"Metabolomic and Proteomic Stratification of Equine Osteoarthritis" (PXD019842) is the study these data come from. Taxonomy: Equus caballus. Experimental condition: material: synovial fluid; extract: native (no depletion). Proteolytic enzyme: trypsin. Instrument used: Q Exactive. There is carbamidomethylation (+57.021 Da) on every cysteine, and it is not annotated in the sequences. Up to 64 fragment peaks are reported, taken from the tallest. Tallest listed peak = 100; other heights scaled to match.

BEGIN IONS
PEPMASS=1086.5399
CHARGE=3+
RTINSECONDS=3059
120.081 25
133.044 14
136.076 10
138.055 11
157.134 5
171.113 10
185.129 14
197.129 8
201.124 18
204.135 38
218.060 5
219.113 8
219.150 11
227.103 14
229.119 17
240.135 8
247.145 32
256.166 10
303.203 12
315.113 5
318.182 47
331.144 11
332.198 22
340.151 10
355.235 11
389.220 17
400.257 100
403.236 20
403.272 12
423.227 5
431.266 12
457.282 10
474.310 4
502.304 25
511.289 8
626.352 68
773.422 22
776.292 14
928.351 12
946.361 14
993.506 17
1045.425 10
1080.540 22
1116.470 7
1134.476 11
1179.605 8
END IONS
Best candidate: unidentified